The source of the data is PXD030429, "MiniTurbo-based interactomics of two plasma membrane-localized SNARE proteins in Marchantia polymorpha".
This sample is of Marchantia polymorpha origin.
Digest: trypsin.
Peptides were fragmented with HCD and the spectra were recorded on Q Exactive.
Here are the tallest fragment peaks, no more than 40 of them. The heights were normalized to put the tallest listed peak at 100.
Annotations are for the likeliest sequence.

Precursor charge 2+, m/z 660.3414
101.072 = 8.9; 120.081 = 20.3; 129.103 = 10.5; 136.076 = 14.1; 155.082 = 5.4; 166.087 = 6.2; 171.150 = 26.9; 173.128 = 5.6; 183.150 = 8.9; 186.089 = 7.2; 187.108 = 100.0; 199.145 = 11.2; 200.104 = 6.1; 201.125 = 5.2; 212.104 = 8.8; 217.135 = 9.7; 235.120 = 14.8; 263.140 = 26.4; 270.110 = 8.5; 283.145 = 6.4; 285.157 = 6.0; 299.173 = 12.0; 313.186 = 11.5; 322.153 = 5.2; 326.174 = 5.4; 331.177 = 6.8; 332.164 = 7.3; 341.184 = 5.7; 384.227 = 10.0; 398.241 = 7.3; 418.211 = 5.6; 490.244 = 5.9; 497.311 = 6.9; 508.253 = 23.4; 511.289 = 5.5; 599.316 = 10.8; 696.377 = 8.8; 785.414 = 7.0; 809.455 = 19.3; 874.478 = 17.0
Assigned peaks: 187.108 is y2+; 508.253 is y5+; 874.478 is y9+; 212.104 is b3+; 490.244 is y5-H2O+; 322.153 is int PHS; 599.316 is int PFSPGL; 120.081 is immonium F
Top hit: GGPFSPGLVPHSPA - 75%